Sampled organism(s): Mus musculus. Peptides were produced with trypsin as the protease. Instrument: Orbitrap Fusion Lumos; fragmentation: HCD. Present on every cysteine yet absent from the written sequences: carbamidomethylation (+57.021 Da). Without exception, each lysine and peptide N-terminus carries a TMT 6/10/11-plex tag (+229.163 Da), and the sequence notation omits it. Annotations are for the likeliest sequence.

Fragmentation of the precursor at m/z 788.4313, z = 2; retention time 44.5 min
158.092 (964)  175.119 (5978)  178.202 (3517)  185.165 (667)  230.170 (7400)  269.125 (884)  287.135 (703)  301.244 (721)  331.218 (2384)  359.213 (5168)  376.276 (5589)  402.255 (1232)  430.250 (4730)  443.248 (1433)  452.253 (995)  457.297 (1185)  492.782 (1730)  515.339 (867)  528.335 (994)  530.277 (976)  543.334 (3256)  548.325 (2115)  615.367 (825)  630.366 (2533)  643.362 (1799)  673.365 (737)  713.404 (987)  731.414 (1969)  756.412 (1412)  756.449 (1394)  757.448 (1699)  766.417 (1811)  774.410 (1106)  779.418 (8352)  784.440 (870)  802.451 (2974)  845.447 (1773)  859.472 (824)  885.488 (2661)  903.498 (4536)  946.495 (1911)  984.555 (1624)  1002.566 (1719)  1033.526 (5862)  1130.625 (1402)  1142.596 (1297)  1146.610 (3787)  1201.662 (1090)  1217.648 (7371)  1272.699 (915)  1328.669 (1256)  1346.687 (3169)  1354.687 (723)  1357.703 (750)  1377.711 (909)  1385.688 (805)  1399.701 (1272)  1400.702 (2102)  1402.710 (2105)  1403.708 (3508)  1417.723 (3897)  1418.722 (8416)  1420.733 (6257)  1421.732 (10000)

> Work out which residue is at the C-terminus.
Arginine (R)

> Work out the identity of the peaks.
175.119 y1
673.365 y6
774.410 y7
845.447 y8
946.495 y9
1033.526 y10
1146.610 y11
1217.648 y12
359.213 b1
430.250 b2
543.334 b3
630.366 b4
731.414 b5
802.451 b6
903.498 b7
1002.566 b8
1130.625 b9
1201.662 b10
1272.699 b11
158.092 y1-17
287.135 y2-17
713.404 b5-18
784.440 b6-18
885.488 b7-18
984.555 b8-18
331.218 a1
402.255 a2
515.339 a3
779.418 parent-18^2
230.170 intact tag

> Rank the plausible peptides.
EALSTATVQAAER [99%]

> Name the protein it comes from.
Intermembrane lipid transfer protein VPS13C (Vps13c, Q8BX70), residues 1724 to 1736.

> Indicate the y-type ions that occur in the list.
y1, y6, y7, y8, y9, y10, y11 and y12.

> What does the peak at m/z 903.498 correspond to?
The annotation at m/z 903.498 is b7, which stands for the first 7 residues (EALSTAT), charge 1+.